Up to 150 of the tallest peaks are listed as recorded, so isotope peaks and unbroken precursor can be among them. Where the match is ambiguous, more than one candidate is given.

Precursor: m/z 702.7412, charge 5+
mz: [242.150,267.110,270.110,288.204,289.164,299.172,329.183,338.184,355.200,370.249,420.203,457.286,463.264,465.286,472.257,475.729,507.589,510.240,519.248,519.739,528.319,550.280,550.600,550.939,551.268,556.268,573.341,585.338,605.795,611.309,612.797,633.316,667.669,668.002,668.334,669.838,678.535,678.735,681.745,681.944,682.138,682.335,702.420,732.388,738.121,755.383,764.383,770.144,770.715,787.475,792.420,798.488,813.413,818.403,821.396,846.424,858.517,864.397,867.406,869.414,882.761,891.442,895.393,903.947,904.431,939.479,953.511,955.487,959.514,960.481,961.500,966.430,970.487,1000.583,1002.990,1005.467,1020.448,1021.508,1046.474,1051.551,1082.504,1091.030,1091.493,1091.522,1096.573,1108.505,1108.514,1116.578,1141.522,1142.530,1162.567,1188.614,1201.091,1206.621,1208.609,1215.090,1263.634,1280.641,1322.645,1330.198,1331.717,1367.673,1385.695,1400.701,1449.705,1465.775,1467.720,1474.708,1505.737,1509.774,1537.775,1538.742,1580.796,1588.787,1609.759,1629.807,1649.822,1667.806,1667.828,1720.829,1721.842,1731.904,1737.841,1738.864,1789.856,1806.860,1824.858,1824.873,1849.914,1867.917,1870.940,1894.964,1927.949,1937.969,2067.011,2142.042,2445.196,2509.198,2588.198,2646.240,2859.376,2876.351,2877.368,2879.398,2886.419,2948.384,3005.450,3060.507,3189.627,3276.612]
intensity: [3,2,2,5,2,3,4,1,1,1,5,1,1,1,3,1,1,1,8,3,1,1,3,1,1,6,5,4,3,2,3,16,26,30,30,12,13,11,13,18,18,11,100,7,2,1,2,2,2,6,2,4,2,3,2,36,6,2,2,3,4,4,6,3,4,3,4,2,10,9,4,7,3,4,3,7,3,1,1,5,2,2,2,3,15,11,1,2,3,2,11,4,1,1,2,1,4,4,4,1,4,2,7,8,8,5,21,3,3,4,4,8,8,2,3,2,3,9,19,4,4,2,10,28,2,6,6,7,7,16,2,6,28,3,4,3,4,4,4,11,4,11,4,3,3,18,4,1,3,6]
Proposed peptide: [Carbamidomethyl]-KTNLAGLMDGYFHHEASIEGGQHLNVNVMNR
Match confidence: less likely
Other candidates: KTNLAGLM[Carbamidomethyl]DGYFHHEASIEGGQHLNVNVMNR [less likely]; KTNLAGLMDGYFH[Carbamidomethyl]HEASIEGGQHLNVNVMNR [less likely]; K[Carbamidomethyl]TNLAGLMDGYFHHEASIEGGQHLNVNVMNR [less likely]
These differ only in where the modification sits.
Explained peaks, assuming the first:
ion	m/z
int LAG	242.150
y2	289.164
int NLA	299.172
int TNL	329.183
y3	420.203
b5	585.338
b11++	611.309
y5	633.316
y12++	669.838
y6	732.388
y7	846.424
y8	959.514
y18++	1002.990
y9	1096.573
y13-H2O	1449.705
y13	1467.720
b13	1505.737
y14	1580.796
y15-H2O	1649.822
y15	1667.828
y16-H2O	1720.829
y16-H2O M+1	1721.842
y16	1738.864
b16-H2O	1824.858
y17-H2O	1849.914
y17	1867.917
y19	2142.042
y22	2509.198
b24-H2O	2646.240
b26-H2O	2859.376

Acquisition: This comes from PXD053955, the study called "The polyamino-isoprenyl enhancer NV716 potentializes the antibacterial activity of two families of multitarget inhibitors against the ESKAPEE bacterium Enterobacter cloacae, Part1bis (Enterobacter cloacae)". Species sampled: Enterobacter cloacae. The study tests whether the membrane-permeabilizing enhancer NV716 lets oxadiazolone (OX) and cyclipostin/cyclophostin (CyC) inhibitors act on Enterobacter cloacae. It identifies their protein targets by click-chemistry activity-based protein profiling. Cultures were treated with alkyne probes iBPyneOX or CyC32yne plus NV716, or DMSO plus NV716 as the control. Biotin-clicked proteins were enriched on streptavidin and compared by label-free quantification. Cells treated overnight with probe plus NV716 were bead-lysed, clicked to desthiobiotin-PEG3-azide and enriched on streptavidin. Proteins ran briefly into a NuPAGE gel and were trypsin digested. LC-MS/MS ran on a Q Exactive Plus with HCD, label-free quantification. Sample details: strain: ATCC 23355; material: cell lysate; extract: streptavidin enrichment of click-labelled proteins. Cleavage enzyme: trypsin. Measured on Q Exactive Plus. Note that fragments of known charge are reported as if singly charged.